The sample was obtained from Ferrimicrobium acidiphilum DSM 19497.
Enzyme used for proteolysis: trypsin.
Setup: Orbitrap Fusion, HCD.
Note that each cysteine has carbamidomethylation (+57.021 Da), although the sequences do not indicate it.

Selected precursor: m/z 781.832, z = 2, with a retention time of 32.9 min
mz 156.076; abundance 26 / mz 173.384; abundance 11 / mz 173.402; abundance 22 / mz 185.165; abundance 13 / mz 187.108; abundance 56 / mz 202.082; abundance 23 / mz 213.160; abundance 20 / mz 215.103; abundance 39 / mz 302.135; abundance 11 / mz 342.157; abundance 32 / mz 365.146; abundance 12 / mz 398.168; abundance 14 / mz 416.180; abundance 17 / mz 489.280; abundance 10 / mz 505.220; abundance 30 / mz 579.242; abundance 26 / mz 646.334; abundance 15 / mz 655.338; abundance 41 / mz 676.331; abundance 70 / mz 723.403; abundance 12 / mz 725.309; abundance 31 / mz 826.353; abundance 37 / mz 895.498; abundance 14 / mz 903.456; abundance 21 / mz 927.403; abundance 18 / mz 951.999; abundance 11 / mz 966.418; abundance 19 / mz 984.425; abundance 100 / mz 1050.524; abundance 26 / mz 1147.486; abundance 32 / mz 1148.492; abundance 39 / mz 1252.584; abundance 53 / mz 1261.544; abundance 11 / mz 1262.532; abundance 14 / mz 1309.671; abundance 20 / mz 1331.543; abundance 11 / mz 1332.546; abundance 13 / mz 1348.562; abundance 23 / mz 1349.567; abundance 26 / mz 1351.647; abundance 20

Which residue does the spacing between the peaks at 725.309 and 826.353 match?
The gap equals 101.044 and corresponds to threonine (T), which has a residue mass of 101.048.

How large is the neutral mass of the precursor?
Take the m/z, subtract 1.00728, multiply what remains by 2, and you get 1561.649 Da.

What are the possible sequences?
DVSNYGTTGYYWH
Reliability: near certain, 99%
Other contenders: none

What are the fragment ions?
[(156.08, "y1"), (342.16, "y2"), (505.22, "y3"), (725.31, "y5"), (826.35, "y6"), (927.40, "y7"), (984.43, "y8"), (1147.49, "y9"), (1348.56, "y11"), (215.10, "b2"), (302.14, "b3"), (416.18, "b4"), (579.24, "b5"), (966.42, "y8-H2O"), (1331.54, "y11-NH3"), (398.17, "b4-H2O"), (187.11, "a2"), (202.08, "SN internal"), (365.15, "SNY internal"), (1148.49, "y9 iso1"), (1332.55, "y11-NH3 iso1"), (1349.57, "y11 iso1")]

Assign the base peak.
The identity of the m/z 984.425 peak is y8: the last 8 residues (GTTGYYWH), charge 1+.